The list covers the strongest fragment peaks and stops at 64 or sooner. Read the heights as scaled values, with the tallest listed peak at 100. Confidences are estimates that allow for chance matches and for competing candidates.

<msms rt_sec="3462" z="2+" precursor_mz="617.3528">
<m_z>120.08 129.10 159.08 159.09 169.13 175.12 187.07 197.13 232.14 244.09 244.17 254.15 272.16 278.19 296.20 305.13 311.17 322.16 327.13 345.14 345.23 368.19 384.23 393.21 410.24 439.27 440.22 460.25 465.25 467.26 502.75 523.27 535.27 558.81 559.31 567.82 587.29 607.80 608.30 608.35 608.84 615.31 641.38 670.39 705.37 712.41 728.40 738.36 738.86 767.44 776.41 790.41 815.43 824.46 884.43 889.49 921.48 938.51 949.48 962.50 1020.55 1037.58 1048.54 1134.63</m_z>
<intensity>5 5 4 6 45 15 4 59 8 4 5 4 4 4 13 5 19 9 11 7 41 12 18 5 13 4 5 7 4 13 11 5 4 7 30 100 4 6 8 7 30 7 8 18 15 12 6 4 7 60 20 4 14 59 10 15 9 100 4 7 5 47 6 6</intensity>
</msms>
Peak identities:
175.12: y1 +R
232.14: y2 +G
345.23: y3 +I
460.25: y4 +D
670.39: y6 +PI
767.44: y7 +P
384.23: y7^2+
824.46: y8 +G
938.51: y9 +N
1037.58: y10 +V
1134.63: y11 +P
567.82: y11^2+
197.13: b2 +VP
296.20: b3 +V
410.24: b4 +N
467.26: b5 +G
889.49: b9
921.48: y9-NH3
1020.55: y10-NH3
558.81: y11-H2O^2+
559.31: y11-NH3^2+
278.19: b3-H2O
393.21: b4-NH3
169.13: a2
439.27: a5
608.35: precursor-H2O^2+
608.84: precursor-NH3^2+
311.17: internal PVN
368.19: internal PVNG
465.25: internal PVNGP
Top hit: VPVNGPPIDIGR
Chance of being right: 0.99
PTMs: none; Theoretical neutral mass: 1232.6877 Da; Mass error: +2.7 ppm; Backbone bonds with an ion: 10 of 11; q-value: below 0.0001; Neutral mass: 1232.691 Da; Order not shown by the fragments: P7-I8
Likely interfering peptide: LGTFSLDAANPK [z=2] - y2 244.17, b3 272.16, y6 615.31, y7 728.40, y8 815.43, y9 962.50

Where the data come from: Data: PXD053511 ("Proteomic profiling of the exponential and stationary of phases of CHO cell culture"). Taxonomy: Cricetulus griseus. Conditions of this sample: strain: CHO-K1GS (non-antibody producing); material: cell pellet; medium: CD FortiCHO with 4 mM L-glutamine; treatment: cycloheximide before harvest; dose: 100 µg/ml for 5 min; time: 96 h (exponential phase). The proteins underwent trypsin digestion. Instrument and fragmentation method: Orbitrap Eclipse, HCD.